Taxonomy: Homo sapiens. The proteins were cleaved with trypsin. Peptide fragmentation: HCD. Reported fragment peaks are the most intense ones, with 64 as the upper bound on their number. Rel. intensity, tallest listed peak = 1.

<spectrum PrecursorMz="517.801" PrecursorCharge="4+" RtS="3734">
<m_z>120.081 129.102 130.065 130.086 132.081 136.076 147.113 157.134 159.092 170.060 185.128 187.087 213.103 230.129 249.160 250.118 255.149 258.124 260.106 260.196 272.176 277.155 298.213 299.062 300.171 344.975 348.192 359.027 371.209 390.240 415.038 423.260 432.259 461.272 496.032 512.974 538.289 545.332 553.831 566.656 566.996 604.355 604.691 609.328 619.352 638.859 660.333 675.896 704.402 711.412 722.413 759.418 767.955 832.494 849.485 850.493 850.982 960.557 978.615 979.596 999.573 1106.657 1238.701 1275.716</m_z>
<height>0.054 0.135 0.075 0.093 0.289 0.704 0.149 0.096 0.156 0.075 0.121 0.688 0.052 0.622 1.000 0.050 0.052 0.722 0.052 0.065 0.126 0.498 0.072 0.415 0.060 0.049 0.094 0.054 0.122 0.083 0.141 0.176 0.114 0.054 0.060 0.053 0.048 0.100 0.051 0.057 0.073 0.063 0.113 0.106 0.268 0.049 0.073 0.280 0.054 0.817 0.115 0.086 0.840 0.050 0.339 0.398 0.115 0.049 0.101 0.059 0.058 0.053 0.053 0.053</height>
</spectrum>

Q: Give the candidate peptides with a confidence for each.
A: AWLYLALMQKKLADYLK
Assignment confidence: highly likely

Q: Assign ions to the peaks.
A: {"147.113": "y1", "260.196": "y2", "423.260": "y3", "538.289": "y4", "609.328": "y5", "722.413": "y6", "1106.657": "y9", "553.831": "y9^2", "619.352": "y10^2", "675.896": "y11^2", "711.412": "y12^2", "767.955": "y13^2", "849.485": "y14^2", "566.656": "y14^3", "604.355": "y15^3", "258.124": "b2", "371.209": "b3", "129.102": "y1-H2O", "130.086": "y1-NH3", "704.402": "y6-H2O", "832.494": "y7-H2O", "230.129": "a2", "157.134": "int. LA-CO", "185.128": "int. LA", "249.160": "int. LY-CO", "260.106": "int. MQ", "272.176": "int. WL-CO", "277.155": "int. LY", "298.213": "int. LAL", "300.171": "int. WL", "348.192": "int. YLA", "390.240": "int. LYL", "136.076": "immonium Y", "159.092": "immonium W", "566.996": "y14^3+i", "604.691": "y15^3+i"}

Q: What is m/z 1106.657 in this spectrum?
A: Peak at m/z 1106.657, assigned y9: the last 9 residues (QKKLADYLK), charge 1+.

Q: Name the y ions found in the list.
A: y1, y2, y3, y4, y5, y6, y9, y10, y11, y12, y13, y14 and y15.

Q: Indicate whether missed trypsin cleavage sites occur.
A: Uncut after K10 and K11; total 2.

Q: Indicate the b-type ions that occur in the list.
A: b2 and b3.